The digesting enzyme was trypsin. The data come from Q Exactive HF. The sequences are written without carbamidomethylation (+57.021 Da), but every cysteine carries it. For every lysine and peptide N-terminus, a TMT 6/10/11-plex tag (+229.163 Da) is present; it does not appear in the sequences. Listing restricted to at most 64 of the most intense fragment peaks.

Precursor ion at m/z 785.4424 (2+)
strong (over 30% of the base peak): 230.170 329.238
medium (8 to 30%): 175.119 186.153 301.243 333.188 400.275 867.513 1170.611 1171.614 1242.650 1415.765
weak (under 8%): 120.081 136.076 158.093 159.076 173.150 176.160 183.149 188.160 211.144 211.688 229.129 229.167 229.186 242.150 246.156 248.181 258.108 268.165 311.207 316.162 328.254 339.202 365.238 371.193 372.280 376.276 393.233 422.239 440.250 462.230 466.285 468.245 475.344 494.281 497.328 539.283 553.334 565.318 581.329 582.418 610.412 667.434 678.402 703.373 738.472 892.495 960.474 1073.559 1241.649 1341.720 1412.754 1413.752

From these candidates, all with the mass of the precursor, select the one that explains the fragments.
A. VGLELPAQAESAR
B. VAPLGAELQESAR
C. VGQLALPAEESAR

Answer: B
The b and y ions that match come to 6 for A, 16 for B and 6 for C.

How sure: 0.99
Ions assigned:
- 158.093: y1-NH3
- 175.119: y1
- 229.129: y2-NH3
- 230.170: tag ion
- 242.150: internal LGA
- 246.156: y2
- 258.108: internal GAE
- 268.165: internal PLG
- 301.243: a1
- 316.162: y3-NH3
- 329.238: b1
- 333.188: y3
- 339.202: internal APLG
- 371.193: internal ELQ
- 372.280: a2
- 400.275: b2
- 462.230: y4
- 468.245: internal PLGAE
- 497.328: b3
- 581.329: internal PLGAEL
- 582.418: a4
- 610.412: b4
- 667.434: b5
- 703.373: y6
- 738.472: b6
- 867.513: b7
- 960.474: y9
- 1073.559: y10
- 1170.611: y11
- 1171.614: y11 isotope
- 1241.649: y12
- 1242.650: y12 isotope